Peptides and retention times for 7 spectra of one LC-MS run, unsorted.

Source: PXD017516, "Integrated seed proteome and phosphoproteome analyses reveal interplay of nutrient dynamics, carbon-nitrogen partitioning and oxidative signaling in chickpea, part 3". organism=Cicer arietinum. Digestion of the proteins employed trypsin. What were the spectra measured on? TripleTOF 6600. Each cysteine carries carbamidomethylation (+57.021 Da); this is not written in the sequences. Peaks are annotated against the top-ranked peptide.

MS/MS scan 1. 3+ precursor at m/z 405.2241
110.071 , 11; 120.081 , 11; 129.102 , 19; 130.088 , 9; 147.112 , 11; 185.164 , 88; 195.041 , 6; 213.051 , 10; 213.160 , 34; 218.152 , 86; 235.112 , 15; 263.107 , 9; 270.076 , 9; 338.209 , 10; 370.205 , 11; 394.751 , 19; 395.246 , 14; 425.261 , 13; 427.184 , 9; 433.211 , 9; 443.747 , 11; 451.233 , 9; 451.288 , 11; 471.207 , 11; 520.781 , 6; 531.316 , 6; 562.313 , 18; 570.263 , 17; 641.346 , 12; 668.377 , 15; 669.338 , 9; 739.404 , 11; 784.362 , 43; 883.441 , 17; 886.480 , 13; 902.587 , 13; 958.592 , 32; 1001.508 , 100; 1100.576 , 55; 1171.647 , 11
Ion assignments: Imm-H = 110.071 | Imm-F = 120.081 | y1-H2O = 129.102 | y1-NH3 = 130.088 | y1 = 147.112 | a2 = 185.164 | b2 = 213.160 | y2 = 218.152 | y7(2+) = 370.205 | int. VDFA = 433.211 | y8(2+) = 443.747 | int. HVVD = 451.233 | y5 = 531.316 | y6 = 668.377 | y7 = 739.404 | y8 = 886.480 | y9 = 1001.508 | y10 = 1100.576
Peptide matches:
1) LVDFAHVVDAK [99%]
tR = 27.6 min

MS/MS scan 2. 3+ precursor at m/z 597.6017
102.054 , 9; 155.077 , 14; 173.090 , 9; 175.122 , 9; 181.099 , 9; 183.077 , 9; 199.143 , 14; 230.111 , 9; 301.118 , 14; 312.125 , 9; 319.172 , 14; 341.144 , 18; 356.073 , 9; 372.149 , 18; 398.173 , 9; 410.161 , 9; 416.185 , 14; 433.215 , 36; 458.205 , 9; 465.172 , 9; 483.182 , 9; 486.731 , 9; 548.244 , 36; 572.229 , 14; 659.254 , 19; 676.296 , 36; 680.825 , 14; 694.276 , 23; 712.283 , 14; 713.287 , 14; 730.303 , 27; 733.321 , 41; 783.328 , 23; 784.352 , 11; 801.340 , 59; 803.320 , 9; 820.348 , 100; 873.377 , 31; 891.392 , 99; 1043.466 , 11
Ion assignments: a1 = 102.054 | a2 = 173.090 | y1 = 175.122 | b2-H2O = 183.077 | y3 = 319.172 | int. ADGQ = 372.149 | y4-NH3 = 416.185 | y4 = 433.215 | b5-H2O = 483.182 | y10-H2O(2+) = 486.731 | y5 = 548.244 | b6 = 572.229 | b7 = 659.254 | y6 = 676.296 | b8-H2O = 712.283 | b8-NH3 = 713.287 | b8 = 730.303 | y7 = 733.321 | b9-H2O = 783.328 | b9 = 801.340 | y8-NH3 = 803.320 | y8 = 820.348 | y9-H2O = 873.377 | y9 = 891.392 | y11-H2O = 1043.466
Peptide matches:
1) EADGQASAAVASGQDNSGR [99%]
tR = 16.5 min

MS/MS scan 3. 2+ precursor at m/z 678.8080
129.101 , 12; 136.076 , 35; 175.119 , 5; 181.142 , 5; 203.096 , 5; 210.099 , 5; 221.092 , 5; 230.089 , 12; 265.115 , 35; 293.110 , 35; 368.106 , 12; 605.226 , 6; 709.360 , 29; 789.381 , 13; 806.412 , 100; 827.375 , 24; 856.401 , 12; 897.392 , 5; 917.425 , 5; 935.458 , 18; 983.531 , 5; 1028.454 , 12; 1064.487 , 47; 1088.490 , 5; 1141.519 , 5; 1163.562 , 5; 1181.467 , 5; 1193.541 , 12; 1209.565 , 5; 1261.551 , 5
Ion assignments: Imm-Y = 136.076 | y1 = 175.119 | int. GY = 221.092 | a2 = 265.115 | b2 = 293.110 | y6 = 709.360 | y7-NH3 = 789.381 | y7 = 806.412 | y8 = 935.458 | y9 = 1064.487 | y10 = 1193.541
Peptide matches:
1) YEEEPSQVGYR [99%]
tR = 20.2 min

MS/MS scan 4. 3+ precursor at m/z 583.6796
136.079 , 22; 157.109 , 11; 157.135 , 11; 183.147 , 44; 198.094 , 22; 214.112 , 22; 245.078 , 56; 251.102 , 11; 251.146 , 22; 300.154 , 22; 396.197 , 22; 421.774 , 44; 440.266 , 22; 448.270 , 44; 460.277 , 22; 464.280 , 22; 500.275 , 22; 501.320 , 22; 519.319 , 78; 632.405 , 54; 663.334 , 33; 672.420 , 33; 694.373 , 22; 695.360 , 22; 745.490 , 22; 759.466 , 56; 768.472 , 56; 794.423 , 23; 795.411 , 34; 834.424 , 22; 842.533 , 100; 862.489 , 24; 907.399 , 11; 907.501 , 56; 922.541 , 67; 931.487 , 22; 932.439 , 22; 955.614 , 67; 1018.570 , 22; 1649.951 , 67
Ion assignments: y8(2+) = 421.774 | y4 = 448.270 | y5 = 519.319 | y6 = 632.405 | b6-H2O = 663.334 | y7 = 745.490 | y14-H2O(2+) = 759.466 | y14(2+) = 768.472 | b7 = 794.423 | y8 = 842.533 | b8 = 907.501 | y9 = 955.614 | y15 = 1649.951
Peptide matches:
1) VNTQTHLLPILATSLK [99%]
tR = 32.5 min

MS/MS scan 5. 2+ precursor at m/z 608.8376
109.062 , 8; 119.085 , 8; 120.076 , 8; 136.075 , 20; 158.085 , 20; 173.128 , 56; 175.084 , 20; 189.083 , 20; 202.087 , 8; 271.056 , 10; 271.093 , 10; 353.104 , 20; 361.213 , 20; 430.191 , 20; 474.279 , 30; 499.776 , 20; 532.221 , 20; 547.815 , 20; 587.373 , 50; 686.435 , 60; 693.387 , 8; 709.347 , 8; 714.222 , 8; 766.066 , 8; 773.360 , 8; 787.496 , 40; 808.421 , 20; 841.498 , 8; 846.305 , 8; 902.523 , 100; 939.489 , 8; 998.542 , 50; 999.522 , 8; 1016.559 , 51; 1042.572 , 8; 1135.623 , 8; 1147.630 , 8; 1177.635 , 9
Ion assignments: a2 = 173.128 | b4 = 430.191 | y3 = 474.279 | y8-H2O(2+) = 499.776 | y4 = 587.373 | y5 = 686.435 | y6 = 787.496 | y7 = 902.523 | y8-H2O = 998.542 | y8-NH3 = 999.522 | y8 = 1016.559 | b9 = 1042.572
Peptide matches:
1) SLNDTVILWR [99%]
tR = 32.9 min

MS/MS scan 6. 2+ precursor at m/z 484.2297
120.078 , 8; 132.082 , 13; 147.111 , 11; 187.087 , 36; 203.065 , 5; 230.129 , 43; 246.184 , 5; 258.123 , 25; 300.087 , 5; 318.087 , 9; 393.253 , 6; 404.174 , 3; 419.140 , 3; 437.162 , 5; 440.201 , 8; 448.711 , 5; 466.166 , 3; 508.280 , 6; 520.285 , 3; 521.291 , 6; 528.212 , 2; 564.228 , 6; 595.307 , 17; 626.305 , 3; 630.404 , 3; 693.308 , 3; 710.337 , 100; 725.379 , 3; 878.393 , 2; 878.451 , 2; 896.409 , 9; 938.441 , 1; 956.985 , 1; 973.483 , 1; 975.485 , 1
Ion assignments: Imm-F = 120.078 | y1 = 147.111 | int. DS = 203.065 | a2 = 230.129 | y2 = 246.184 | b2 = 258.123 | y3 = 393.253 | y7-NH3(2+) = 440.201 | y7(2+) = 448.711 | y4 = 508.280 | y5 = 595.307 | y6-NH3 = 693.308 | y6 = 710.337 | y7-H2O = 878.393 | y7 = 896.409
Peptide matches:
1) AWDSDFVK [99%]
tR = 27.8 min

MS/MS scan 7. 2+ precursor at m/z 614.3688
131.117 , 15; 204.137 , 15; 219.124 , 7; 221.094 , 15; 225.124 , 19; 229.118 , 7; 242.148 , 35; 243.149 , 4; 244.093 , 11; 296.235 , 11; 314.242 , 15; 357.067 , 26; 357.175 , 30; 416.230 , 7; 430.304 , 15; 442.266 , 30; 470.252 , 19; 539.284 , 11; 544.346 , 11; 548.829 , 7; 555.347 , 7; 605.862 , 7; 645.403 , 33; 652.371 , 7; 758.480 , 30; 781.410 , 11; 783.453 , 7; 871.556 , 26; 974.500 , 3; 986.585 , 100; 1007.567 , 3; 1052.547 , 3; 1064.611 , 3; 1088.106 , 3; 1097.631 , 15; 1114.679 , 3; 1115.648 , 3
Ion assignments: y2 = 204.137 | b2-NH3 = 225.124 | int. DI = 229.118 | b2 = 242.148 | int. QD = 244.093 | b3 = 357.175 | y4 = 430.304 | a4 = 442.266 | b4 = 470.252 | y5 = 544.346 | y10-H2O(2+) = 548.829 | precursor-NH3(2+) = 605.862 | y6 = 645.403 | y7 = 758.480 | b7-NH3 = 781.410 | y8 = 871.556 | y9 = 986.585 | b9-NH3 = 1007.567 | b10-NH3 = 1064.611 | y10-NH3 = 1097.631
Peptide matches:
1) IQDILTNIIGK [99%]
tR = 34.4 min